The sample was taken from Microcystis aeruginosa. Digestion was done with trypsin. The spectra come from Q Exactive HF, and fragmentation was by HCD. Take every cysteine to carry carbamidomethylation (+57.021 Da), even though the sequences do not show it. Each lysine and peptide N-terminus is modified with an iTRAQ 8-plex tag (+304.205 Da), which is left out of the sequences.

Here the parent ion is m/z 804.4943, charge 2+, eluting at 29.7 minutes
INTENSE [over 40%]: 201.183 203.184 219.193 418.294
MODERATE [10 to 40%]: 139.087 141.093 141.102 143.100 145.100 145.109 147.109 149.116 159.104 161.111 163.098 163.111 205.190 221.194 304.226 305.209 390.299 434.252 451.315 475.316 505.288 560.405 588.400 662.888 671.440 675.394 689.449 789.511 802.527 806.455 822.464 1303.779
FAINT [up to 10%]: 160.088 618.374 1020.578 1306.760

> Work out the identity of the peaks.
  451.315 y_1 +K
  806.455 y_4 +PQ(+0.98)E
  1020.578 y_6 +TL
  418.294 b_1 +L
  475.316 b_2 +G
  588.400 b_3 +I
  689.449 b_4 +T
  802.527 b_5 +L
  671.440 b_4-H2O
  390.299 a_1
  560.405 a_3
  305.209 intact tag

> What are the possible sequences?
LGITLPQ(+0.98)EK - strong

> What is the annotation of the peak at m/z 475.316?
m/z 475.316 corresponds to b_2, i.e. the first 2 residues (LG), charge 1+.

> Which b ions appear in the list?
b1, b2, b3, b4 and b5.

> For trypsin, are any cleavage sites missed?
None were missed.

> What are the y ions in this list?
y1, y4 and y6.